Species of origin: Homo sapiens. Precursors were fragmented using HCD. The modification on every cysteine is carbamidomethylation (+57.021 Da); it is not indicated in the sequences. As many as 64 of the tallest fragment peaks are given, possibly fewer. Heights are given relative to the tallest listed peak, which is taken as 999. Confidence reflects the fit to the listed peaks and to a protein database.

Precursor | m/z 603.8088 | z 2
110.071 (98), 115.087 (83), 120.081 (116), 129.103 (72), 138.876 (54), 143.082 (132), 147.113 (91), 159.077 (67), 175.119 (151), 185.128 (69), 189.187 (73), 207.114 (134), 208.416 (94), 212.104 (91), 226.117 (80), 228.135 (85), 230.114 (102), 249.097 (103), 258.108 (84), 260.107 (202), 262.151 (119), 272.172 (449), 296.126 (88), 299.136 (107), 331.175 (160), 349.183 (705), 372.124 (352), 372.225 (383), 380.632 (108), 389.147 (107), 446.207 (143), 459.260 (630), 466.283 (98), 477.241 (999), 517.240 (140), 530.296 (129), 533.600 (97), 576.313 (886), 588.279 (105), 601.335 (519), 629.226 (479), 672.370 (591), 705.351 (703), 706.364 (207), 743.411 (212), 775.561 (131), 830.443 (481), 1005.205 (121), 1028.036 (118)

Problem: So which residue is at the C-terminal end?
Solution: Residue: lysine (K).

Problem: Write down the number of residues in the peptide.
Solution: 13 amino acid residues.

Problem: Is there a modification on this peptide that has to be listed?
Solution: No, nothing to report.

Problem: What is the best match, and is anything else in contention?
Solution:
  AASFSAAAASPQK, 0.99

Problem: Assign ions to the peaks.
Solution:
ion	m/z
y4	459.260
y7	672.370
y6	601.335
y9	830.443
y3	372.225
y8	743.411
b5-H2O	446.207
b6-H2O	517.240
b2	143.082
y5	530.296
F immonium	120.081
b7-H2O	588.279
b3	230.114
b3-H2O	212.104
y1	147.113
a2	115.087
y1-H2O	129.103

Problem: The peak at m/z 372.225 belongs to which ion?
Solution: Identity of m/z 372.225: y3 - the last 3 residues (PQK), charge 1+.